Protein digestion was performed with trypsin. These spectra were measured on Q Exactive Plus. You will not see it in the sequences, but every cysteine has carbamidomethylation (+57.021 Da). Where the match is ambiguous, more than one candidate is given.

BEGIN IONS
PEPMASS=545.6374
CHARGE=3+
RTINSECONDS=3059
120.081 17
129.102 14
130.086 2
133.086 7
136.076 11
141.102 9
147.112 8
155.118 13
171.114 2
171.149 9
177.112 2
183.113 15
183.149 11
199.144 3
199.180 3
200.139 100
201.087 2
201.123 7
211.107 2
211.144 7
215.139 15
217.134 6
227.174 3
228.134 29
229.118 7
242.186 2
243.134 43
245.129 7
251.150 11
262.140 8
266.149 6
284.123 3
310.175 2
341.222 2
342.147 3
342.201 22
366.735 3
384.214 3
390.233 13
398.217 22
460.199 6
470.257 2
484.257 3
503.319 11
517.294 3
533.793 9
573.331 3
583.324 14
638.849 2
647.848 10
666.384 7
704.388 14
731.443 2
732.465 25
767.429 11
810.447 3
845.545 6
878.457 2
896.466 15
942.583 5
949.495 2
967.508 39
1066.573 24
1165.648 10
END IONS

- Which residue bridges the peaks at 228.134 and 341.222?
  The observed gap, 113.088, agrees with the residue mass of leucine or isoleucine (L/I), 113.084.

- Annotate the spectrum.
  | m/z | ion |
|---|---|
| 147.112 | y1 +K |
| 262.140 | y2 +D |
| 390.233 | y3 +K |
| 503.319 | y4 +I |
| 666.384 | y5 +Y |
| 767.429 | y6 +T |
| 384.214 | y6²⁺ |
| 896.466 | y7 +E |
| 967.508 | y8 +A |
| 484.257 | y8²⁺ |
| 1066.573 | y9 +V |
| 533.793 | y9²⁺ |
| 1165.648 | y10 +V |
| 583.324 | y10²⁺ |
| 647.848 | y11²⁺ +E |
| 704.388 | y12²⁺ +L |
| 228.134 | b2 +NI |
| 341.222 | b3 +L |
| 470.257 | b4 +E |
| 129.102 | y1-H2O |
| 130.086 | y1-NH3 |
| 878.457 | y7-H2O |
| 949.495 | y8-H2O |
| 638.849 | y11-H2O²⁺ |
| 211.107 | b2-NH3 |
| 200.139 | a2 |
| 171.114 | int(VA) |
| 171.149 | int(VV-CO) |
| 199.144 | int(VV) |
| 199.180 | int(IL-CO) |
| 201.087 | int(AE) |
| 201.123 | int(EV-CO) |
| 215.139 | int(LE-CO) |
| 227.174 | int(IL) |
| 229.118 | int(EV) |
| 242.186 | int(IK) |
| 243.134 | int(LE) |
| 342.201 | int(LEV) |
| 136.076 | imm Y |

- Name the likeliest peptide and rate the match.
  NILEVVAETYIKDK
Assignment confidence: near certain

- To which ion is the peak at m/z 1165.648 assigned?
  Peak m/z 1165.648 -> y10: the last 10 residues (VVAETYIKDK), charge 1+.

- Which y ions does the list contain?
  y1, y2, y3, y4, y5, y6, y7, y8, y9, y10, y11 and y12.